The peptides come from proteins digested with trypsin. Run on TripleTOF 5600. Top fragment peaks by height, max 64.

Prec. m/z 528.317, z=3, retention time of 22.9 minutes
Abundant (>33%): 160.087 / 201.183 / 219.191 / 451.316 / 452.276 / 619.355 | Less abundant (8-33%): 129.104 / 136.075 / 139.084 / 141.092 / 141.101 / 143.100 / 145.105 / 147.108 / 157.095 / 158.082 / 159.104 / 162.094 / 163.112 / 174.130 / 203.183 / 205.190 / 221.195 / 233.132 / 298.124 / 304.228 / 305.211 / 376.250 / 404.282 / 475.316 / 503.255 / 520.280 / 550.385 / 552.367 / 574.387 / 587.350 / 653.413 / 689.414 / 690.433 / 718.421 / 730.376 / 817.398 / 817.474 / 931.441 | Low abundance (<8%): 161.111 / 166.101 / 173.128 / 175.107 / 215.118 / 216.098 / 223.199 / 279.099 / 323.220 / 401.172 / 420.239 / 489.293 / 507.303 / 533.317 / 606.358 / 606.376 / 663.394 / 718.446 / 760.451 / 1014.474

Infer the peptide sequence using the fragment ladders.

The 3+ precursor at m/z 528.317 corresponds to a neutral mass of 1581.929 Da.

Stepping through the y ions from the C-terminus, beginning from water plus a proton (19.018):
y1 451.316: +432.298 = K(+304.21)
y2 552.367: +101.051 = T
y3 653.413: +101.046 = T
Whole peptide (MH+) minus the last y ion: 929.52 = an unassigned stretch

b fragments, read from the N-terminus, starting with one proton (1.007):
b1 376.250: +375.243 = A with the terminal +304.21
b2 475.316: +99.066 = V
b3 574.387: +99.071 = V
b4 689.414: +115.027 = D
b5 760.451: +71.037 = A
b6 817.474: +57.023 = G

Across the two ladders, b 817.474 to the complement of y 653.413: 113.06 = L/I

So the match is [iTRAQ8plex]-AVVDAGITTK[iTRAQ8plex], and its mass works out to 1581.955 Da. The steps do not tell L from I, so the letters chosen there are not shown by the ladders.

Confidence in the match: high
Ions assigned:
ion	m/z
cleaved tag	305.211
b1+	376.250
y1+	451.316
b2+	475.316
y2+	552.367
b3+	574.387
y3+	653.413
b4+	689.414
b5+	760.451
b6+	817.474